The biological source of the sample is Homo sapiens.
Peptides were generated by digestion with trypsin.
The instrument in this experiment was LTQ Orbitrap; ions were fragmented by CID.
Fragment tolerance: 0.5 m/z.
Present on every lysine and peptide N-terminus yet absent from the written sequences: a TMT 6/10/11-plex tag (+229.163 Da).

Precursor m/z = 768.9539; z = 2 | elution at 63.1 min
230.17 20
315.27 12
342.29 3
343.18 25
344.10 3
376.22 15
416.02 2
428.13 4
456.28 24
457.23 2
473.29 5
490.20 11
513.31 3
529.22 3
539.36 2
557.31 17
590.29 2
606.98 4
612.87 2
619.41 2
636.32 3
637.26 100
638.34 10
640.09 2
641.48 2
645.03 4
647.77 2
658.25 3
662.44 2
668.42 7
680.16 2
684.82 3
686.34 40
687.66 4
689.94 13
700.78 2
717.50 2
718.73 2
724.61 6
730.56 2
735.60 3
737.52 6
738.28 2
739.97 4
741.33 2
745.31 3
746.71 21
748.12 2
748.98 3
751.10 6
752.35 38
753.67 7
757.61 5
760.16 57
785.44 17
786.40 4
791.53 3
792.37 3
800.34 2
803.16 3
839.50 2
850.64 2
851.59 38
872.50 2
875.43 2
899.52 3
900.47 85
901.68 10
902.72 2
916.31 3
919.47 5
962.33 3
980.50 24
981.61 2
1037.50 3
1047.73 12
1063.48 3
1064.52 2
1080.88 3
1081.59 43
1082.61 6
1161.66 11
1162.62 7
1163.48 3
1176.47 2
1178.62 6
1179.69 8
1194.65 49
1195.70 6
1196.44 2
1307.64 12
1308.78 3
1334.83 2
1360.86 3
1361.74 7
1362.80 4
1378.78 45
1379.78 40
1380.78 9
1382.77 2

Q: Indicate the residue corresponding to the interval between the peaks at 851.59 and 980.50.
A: The residue matching the gap of 128.91 is glutamate (E), residue mass 129.04.

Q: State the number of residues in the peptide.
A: Residues: 9.

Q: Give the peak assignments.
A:
* 637.26 = y3
* 900.47 = b6
* 760.16 = prec-H2O++
* 1194.65 = y8
* 1081.59 = y7
* 686.34 = b4
* 851.59 = y5
* 752.35 = y4
* 343.18 = b1
* 980.50 = y6
* 456.28 = b2
* 557.31 = b3
* 785.44 = b5
* 376.22 = y1
* 1047.73 = b7
* 315.27 = a1
* 1161.66 = b8
* 490.20 = y2
* 638.34 = y3 isotope
* 1162.62 = b8 isotope
* 668.42 = b4-H2O
* 1082.61 = y7 isotope
* 1195.70 = y8 isotope
* 473.29 = y2-NH3
* 786.40 = b5 isotope
* 1063.48 = y7-H2O
* 457.23 = b2 isotope
* 619.41 = y3-H2O
* 872.50 = a6
* 981.61 = y6 isotope
* 539.36 = b3-H2O

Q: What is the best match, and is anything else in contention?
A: LLTEVDFNK
ID confidence: 99%

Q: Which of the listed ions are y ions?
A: y1, y2, y3, y4, y5, y6, y7 and y8.

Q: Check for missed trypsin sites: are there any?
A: No site was missed.

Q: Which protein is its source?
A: RecQ-like DNA helicase BLM (BLM, P54132), residues 410 to 418.